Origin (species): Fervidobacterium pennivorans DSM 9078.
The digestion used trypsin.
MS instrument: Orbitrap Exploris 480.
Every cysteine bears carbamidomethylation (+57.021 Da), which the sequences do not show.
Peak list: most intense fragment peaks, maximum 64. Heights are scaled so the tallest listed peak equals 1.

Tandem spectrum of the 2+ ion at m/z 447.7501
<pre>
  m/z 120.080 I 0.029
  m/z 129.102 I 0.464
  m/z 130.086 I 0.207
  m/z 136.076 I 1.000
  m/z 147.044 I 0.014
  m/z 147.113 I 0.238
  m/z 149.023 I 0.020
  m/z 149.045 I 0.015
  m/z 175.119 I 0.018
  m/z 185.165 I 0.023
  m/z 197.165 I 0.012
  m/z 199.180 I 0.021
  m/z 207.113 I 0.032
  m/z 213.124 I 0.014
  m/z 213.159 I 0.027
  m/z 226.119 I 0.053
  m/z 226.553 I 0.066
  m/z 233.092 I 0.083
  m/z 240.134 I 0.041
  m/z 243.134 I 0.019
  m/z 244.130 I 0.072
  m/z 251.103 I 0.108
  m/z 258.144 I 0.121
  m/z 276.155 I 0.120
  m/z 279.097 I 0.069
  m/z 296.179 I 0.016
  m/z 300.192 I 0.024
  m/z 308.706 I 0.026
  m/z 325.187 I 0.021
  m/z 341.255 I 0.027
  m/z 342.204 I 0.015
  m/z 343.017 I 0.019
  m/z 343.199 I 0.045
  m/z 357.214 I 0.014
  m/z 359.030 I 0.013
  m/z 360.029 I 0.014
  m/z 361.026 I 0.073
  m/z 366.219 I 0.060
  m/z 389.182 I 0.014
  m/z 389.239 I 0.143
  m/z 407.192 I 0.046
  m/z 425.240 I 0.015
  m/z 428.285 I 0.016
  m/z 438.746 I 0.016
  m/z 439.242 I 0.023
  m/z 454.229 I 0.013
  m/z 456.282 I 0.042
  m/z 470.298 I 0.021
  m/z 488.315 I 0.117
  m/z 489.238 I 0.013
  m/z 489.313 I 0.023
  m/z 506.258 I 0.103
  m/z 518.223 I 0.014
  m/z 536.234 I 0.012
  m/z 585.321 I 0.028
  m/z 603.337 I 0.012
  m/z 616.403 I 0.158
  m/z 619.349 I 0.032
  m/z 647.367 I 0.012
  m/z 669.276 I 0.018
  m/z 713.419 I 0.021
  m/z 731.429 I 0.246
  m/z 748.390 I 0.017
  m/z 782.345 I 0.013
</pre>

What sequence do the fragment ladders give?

Precursor m/z = 447.7501, charge = 2+, neutral mass = 893.486 Da.

y series, read from the C-terminus, starting from water plus a proton (19.018):
y1 147.113: +128.095 = K
y2 276.155: +129.042 = E
y3 389.239: +113.084 = L/I
y4 488.315: +99.076 = V
y5 616.403: +128.088 = K
y6 731.429: +115.026 = D
The whole peptide (MH+) lies 163.06 above the last y ion, matching Y

The b series goes from the N-terminus, and its starting value is a proton (1.007):
b2 279.097: +278.090 = a gap (could be D + Y, or F + M, or M + M(+15.99), in either order)
b3 407.192: +128.095 = K
b4 506.258: +99.066 = V
b5 619.349: +113.091 = L/I
b6 748.390: +129.041 = E
Subtracting water and the last b ion from MH+: 128.09 = K

Calculated mass 893.486 Da; matched peptide YDKVIEK. These steps cannot tell L from I.

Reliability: high
Peak annotations:
* 136.076 = Imm-Y
* 129.102 = y1-H2O
* 731.429 = y6
* 147.113 = y1
* 130.086 = y1-NH3
* 616.403 = y5
* 389.239 = y3
* 258.144 = y2-H2O
* 276.155 = y2
* 488.315 = y4
* 251.103 = a2
* 506.258 = b4
* 244.130 = internal DK
* 279.097 = b2
* 366.219 = y6++
* 407.192 = b3
* 343.199 = internal DKV
* 456.282 = internal DKVI
* 619.349 = b5
* 341.255 = internal KVI
* 213.159 = internal VI
* 308.706 = y5++
* 300.192 = y5-NH3++
* 185.165 = internal VI-CO
* 439.242 = p-NH3++
* 713.419 = y6-H2O
* 470.298 = y4-H2O
* 243.134 = internal IE
* 748.390 = b6
* 438.746 = p-H2O++
* 342.204 = internal VIE
* 389.182 = b3-H2O
* 357.214 = y6-H2O++
* 489.238 = b4-NH3